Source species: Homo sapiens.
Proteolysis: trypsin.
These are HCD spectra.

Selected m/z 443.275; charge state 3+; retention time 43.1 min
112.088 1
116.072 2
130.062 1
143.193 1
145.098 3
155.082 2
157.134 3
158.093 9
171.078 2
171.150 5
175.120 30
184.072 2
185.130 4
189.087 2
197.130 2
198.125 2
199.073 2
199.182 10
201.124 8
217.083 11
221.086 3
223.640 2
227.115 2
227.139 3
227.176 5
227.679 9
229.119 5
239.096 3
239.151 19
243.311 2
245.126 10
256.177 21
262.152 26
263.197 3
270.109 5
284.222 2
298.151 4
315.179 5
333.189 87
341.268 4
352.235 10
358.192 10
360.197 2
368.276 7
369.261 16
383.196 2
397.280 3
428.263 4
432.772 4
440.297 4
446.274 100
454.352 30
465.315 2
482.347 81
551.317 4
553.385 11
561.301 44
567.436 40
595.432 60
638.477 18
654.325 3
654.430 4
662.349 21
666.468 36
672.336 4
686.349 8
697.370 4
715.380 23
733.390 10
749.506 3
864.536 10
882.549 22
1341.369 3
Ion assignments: y1 at 175.120 | y2 at 262.152 | y3 at 333.189 | y4 at 446.274 | y4²⁺ at 223.640 | y5 at 561.301 | y6 at 662.349 | y7 at 733.390 | b2 at 256.177 | b3 at 369.261 | b4 at 482.347 | b5 at 595.432 | b6 at 666.468 | b8 at 882.549 | y1-NH3 at 158.093 | y2-NH3 at 245.126 | y3-H2O at 315.179 | y4-H2O at 428.263 | y7-H2O at 715.380 | y7-H2O²⁺ at 358.192 | b2-NH3 at 239.151 | b3-NH3 at 352.235 | b4-NH3 at 465.315 | b7-H2O at 749.506 | b8-H2O at 864.536 | b8-H2O²⁺ at 432.772 | a3 at 341.268 | a4 at 454.352 | a5 at 567.436 | a6 at 638.477 | internal IA-CO at 157.134 | internal IA at 185.130 | internal TD-CO at 189.087 | internal TD-H2O at 199.073 | internal IL-CO at 199.182 | internal DL-CO at 201.124 | internal TD at 217.083 | internal IL at 227.176 | internal DL at 229.119 | imm R-NH3 at 112.088
Best hit: VRILIATDLASR
Confidence: 0.99
Molecular formula: C58H106N18O17; Intensity explained: 87%; Protein: Probable ATP-dependent RNA helicase DDX43 (DDX43, Q9NXZ2); Residues: 538-549; Order taken from the database: V1-R2